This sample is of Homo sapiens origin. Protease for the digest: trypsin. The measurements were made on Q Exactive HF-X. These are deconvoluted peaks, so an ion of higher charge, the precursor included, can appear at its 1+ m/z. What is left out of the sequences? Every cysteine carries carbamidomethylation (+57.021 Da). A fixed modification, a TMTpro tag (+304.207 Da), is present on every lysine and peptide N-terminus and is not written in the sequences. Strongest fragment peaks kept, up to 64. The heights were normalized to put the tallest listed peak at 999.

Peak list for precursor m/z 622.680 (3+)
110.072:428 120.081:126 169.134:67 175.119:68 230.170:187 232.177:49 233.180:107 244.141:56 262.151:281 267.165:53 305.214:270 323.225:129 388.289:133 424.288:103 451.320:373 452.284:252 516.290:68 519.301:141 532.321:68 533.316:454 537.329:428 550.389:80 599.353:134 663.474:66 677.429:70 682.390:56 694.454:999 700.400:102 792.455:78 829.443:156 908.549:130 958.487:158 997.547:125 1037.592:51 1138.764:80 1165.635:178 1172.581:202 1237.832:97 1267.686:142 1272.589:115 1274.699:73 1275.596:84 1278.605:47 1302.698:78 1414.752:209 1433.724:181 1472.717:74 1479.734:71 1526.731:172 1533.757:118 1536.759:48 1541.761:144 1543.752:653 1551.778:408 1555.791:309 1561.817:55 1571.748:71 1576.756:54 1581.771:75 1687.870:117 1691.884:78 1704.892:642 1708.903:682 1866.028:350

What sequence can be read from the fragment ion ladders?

The precursor ion at m/z 622.680 carries charge 3+, so its neutral mass is 1865.018 Da.

y series | from C-terminus | start H2O + H+ (19.018):
y1 451.320: +432.302 = K(+304.21)
y3 694.454: +243.134 = a gap consistent with R + S
y5 908.549: +214.095 = a gap consistent with D + V
y6 1037.592: +129.043 = E
y8 1267.686: +230.094 = a gap consistent with E + T, or M + V
y9 1414.752: +147.066 = F
MH+ exceeds the last y ion by 451.27, corresponding to F with the terminal +304.21

b series, read from the N-terminus, beginning at a proton (1.007):
b1 452.284: +451.277 = F with the terminal +304.21
b2 599.353: +147.069 = F
b3 700.400: +101.047 = T
b4 829.443: +129.043 = E
b5 958.487: +129.044 = E
b7 1172.581: +214.094 = a gap consistent with D + V
Step from the final b ion to the whole peptide (MH+ - H2O): 675.43 = an unresolved gap

These singly charged ions give only part of the sequence: FFTEE<214.094><243.134>K.

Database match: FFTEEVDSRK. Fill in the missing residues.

- VD: calculated 214.095, observed 214.094
- SR: calculated 243.133, observed 243.134
Its calculated mass is 1865.018 Da, and the precursor gives 1865.018.

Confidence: confident
Peak labels:
- 451.320: y1 +K
- 694.454: y3 +SR
- 908.549: y5 +VD
- 1037.592: y6 +E
- 519.301: y6++
- 1267.686: y8 +TE
- 1414.752: y9 +F
- 452.284: b1 +F
- 599.353: b2 +F
- 700.400: b3 +T
- 829.443: b4 +E
- 958.487: b5 +E
- 1172.581: b7 +VD
- 677.429: y3-NH3
- 792.455: y4-NH3
- 682.390: b3-H2O
- 424.288: a1
- 1866.028: prec
- 120.081: F immonium
- 305.214: tag ion